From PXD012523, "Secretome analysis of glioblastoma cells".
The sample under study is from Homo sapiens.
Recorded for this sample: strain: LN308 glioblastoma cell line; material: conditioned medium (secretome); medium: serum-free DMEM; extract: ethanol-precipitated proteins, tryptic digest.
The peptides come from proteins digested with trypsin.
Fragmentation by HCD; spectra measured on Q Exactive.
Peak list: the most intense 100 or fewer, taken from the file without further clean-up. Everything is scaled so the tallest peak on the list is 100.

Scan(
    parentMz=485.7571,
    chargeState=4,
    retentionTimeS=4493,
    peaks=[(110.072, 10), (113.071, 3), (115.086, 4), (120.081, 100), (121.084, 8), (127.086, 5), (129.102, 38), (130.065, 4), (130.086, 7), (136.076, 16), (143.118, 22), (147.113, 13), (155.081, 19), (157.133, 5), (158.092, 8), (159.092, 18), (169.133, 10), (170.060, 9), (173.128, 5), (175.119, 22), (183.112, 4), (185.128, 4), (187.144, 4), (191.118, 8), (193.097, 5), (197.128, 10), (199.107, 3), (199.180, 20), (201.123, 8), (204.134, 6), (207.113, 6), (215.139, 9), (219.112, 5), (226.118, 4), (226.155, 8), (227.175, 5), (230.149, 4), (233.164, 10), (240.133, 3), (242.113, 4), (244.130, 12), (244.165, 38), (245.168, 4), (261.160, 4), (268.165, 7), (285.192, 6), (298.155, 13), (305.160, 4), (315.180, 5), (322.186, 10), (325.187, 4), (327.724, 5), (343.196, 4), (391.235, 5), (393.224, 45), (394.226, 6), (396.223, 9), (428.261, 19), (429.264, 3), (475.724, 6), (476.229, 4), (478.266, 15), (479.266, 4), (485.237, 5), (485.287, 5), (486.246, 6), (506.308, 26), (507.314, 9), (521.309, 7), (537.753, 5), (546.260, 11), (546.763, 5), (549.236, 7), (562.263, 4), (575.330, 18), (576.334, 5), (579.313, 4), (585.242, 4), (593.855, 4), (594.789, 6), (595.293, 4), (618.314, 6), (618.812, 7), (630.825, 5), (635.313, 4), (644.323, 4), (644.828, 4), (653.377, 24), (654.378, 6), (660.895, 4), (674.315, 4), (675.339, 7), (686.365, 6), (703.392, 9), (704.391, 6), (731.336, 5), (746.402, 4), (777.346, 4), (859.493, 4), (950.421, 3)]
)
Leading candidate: WKYEKPDGSPVFIAFR 0.99
Monoisotopic mass: 1938.9992 Da | Error: +0.0 ppm | Matched intensity: 40% | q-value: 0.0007 | Taxon: Homo sapiens | Residues the ladder does not order: W1-K2, Y3-S9
Fragment assignments:
immonium F	120.081
immonium F M+1	121.084
immonium Y	136.076
b2²⁺	158.092
immonium W	159.092
y1	175.119
GSP internal	242.113
b2-NH3	298.155
y2-NH3	305.160
b2	315.180
y2	322.186
y3	393.224
y3 M+1	394.226
FIAF internal	479.266
y4	506.308
y4 M+1	507.314
b9-NH3²⁺	537.753
b9²⁺	546.260
b9²⁺ M+1	546.763
b10²⁺	594.789
b10²⁺ M+1	595.293
b11-H2O²⁺	635.313
b11²⁺	644.323
b11²⁺ M+1	644.828
y5	653.377
y5 M+1	654.378